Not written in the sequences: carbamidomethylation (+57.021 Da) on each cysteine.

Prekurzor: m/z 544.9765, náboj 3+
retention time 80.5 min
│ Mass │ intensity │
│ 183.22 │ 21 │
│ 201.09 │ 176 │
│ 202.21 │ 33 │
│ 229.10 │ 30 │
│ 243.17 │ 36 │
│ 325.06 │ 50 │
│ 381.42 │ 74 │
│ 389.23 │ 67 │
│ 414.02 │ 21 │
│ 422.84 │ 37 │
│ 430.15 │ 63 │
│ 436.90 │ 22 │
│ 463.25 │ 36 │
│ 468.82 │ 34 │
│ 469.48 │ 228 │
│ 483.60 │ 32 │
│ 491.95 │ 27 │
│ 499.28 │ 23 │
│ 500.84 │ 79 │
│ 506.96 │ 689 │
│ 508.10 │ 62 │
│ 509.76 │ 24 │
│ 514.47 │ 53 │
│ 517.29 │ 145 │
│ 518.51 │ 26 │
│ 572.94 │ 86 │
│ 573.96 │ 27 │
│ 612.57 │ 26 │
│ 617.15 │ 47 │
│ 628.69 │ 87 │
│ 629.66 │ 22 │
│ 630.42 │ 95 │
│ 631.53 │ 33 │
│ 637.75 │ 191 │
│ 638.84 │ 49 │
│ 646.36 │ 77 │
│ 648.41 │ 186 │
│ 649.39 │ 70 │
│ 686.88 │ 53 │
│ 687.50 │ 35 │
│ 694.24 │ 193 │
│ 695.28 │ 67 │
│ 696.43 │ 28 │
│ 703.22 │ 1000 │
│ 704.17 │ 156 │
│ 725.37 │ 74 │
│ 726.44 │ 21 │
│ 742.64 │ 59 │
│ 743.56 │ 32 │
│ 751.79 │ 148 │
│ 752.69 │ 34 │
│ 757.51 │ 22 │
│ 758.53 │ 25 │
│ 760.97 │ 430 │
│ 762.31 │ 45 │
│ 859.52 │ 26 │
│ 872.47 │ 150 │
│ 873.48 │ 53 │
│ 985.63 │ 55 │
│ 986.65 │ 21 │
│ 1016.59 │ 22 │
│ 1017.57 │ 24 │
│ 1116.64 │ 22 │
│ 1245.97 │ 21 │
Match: DLPRVSGFLMKKEL
Posterior probability: 99%
Chemical formula: C74H125N19O20S
Calculated mass: 1631.9069 Da
Matched intensity: 57%
Bond coverage: 9 of 13
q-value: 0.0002
Neutral mass: 1631.908 Da
Fragment ions: 389.23 is y3; 517.29 is y4; 648.41 is y5; 703.22 is y12^2+; 506.96 is y13^3+; 229.10 is b2; 725.37 is b7; 872.47 is b8; 985.63 is b9; 1116.64 is b10; 686.88 is b12^2+; 751.79 is b13^2+; 243.17 is y2-18; 499.28 is y4-18; 630.42 is y5-18; 201.09 is a2; 694.24 is y12-18^2+ or y12-17^2+; 631.53 is y5-18 M+1; 649.39 is y5 M+1; 726.44 is b7 M+1; 873.48 is b8 M+1; 986.65 is b9 M+1

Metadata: Sample from Schizosaccharomyces pombe OY26. Recorded for this sample: strain: oy26; material: whole cell lysate; extract: in-gel digest with AspN. Proteolytic enzyme: Asp-N. The peptide ions were fragmented by CID; the mass spectrometer was LTQ Orbitrap Elite. Fragment masses are of low resolution, good to about 0.5 m/z.